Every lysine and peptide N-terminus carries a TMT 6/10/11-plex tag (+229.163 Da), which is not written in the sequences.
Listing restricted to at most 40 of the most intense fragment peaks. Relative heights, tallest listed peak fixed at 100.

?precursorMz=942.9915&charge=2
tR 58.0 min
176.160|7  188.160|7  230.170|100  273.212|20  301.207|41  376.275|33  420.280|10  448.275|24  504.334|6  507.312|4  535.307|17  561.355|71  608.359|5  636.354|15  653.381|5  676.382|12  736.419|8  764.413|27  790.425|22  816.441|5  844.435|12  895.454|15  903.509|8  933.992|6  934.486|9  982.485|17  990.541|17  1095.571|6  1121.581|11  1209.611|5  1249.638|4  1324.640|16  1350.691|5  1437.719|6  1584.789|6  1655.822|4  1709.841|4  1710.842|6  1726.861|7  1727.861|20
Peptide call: AFSTQMSINDGQK
Confidence in the match: 0.99
Runners-up: none
PTMs: only the fixed ones | Calculated mass: 1883.9817 Da | Error: -7.0 ppm | Explained intensity: 88% | Bonds covered: 12 of 12 | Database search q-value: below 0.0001 | Taxon: Equus caballus | Observed mass: 1883.968 Da | Order not shown by the fragments: none
Interpreted peaks: 230.17 tag ion | 561.36 y3 | 301.21 b1 | 376.28 y1 | 764.41 b5 | 448.28 b2 | 790.43 y5 | 273.21 a1 | 982.49 b7 | 535.31 b3 | 990.54 y7 | 1324.64 b10 | 895.45 b6 | 636.35 b4 | 676.38 y4 | 1121.58 y8 | 420.28 a2 | 934.49 prec-NH3^2 | 903.51 y6 | 736.42 a5 | 504.33 y2 | 1437.72 y11 | 933.99 prec-H2O^2 | 1584.79 y12 | 1095.57 b8 | 608.36 a4 | 1350.69 y10 | 1209.61 b9 | 507.31 a3 | 1249.64 y9

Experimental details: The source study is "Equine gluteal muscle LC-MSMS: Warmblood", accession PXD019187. The sample is from Equus caballus. The sample: strain: Warmblood; material: gluteus medius muscle; mixed groups: myofibrillar myopathy and control horses in one TMT10 set; extract: RIPA buffer protein extract, tryptic peptides. Enzyme used for proteolysis: trypsin. The experiment used Q Exactive HF as its mass spectrometer.